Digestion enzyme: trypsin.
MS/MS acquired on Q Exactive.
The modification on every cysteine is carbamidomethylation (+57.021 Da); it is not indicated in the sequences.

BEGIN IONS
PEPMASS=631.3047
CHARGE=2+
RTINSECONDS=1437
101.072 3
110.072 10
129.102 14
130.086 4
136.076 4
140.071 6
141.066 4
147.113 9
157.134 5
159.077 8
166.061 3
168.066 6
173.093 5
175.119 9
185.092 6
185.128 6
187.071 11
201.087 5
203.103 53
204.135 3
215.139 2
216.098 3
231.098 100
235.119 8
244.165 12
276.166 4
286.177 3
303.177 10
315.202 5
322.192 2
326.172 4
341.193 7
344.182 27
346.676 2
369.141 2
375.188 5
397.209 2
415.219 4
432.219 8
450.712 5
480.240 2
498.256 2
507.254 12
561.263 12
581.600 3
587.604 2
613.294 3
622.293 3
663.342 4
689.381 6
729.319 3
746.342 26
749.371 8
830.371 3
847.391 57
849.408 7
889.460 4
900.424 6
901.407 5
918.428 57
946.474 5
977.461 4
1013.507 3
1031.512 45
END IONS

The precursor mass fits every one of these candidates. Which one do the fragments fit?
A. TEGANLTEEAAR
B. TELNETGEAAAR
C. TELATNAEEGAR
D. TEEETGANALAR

C fits best. Tally of matched b and y ions: 3 for A, 5 for B, 11 for C and 3 for D.

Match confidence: 0.99
Peak annotations: 175.119 is y1, 303.177 is y3, 432.219 is y4, 561.263 is y5, 746.342 is y7, 847.391 is y8, 918.428 is y9, 1031.512 is y10, 231.098 is b2, 344.182 is b3, 415.219 is b4, 729.319 is y7-NH3, 830.371 is y8-NH3, 900.424 is y9-H2O, 901.407 is y9-NH3, 450.712 is y9-H2O^2+, 1013.507 is y10-H2O, 507.254 is y10-H2O^2+, 326.172 is b3-H2O, 397.209 is b4-H2O, 498.256 is b5-H2O, 203.103 is a2, 157.134 is internal-LA-CO, 159.077 is internal-EG-CO, 173.093 is internal-AT, 185.128 is internal-LA, 187.071 is internal-EG, 201.087 is internal-AE, 216.098 is internal-TN, 286.177 is internal-LAT